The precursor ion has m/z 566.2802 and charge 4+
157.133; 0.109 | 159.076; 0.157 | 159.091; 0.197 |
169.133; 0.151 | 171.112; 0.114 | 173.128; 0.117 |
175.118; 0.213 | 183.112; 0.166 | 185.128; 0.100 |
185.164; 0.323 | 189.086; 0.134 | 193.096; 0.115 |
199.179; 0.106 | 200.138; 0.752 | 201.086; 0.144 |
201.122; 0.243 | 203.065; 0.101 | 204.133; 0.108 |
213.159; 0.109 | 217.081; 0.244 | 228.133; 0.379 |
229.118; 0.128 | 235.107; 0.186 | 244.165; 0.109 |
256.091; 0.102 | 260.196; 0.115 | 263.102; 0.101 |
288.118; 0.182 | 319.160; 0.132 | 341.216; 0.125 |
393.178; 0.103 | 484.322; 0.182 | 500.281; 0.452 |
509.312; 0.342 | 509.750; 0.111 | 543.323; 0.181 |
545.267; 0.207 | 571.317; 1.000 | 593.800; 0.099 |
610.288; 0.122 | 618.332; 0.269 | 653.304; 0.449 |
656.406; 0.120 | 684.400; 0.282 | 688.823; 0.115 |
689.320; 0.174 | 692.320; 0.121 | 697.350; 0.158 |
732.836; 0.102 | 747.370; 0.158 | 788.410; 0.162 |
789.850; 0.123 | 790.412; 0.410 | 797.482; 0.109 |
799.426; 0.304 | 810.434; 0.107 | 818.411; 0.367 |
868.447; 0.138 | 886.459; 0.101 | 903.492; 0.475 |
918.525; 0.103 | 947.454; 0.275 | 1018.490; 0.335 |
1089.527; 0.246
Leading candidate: TRLEALDSASEAAEAEWREK
Confidence in the match: 99%
Calculated mass: 2261.0924 Da
Precursor mass error: -0.3 ppm
Bonds covered: 12 of 19
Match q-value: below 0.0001
Protein match: Clathrin light chain (CLTB, A0A671URV8)
Species: Sparus aurata
Neutral mass: 2261.092 Da
Residues whose order the peaks leave open: T1-E4, S10-E11, W17-K20
Fragment annotation:
immonium W	159.091
ASE internal	288.118
b4	500.281
y8 2+	509.750
a5	543.323
y9 2+	545.267
b5	571.317
y4	618.332
y11 2+	653.304
a6	656.406
b6	684.400
y12 2+	688.823
y12 2+ isotope	689.320
y5	747.370
y14 2+	789.850
b7	799.426
y6	818.411
b8-H2O	868.447
b8	886.459
y7	947.454
y8	1018.490
y9	1089.527

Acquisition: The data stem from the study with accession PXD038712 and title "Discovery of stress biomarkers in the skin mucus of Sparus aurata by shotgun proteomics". The origin of the sample is Sparus aurata. Recorded for this sample: material: skin mucus; treatment: hypoxia. Digestion enzyme: trypsin. The peptides were measured on Q Exactive.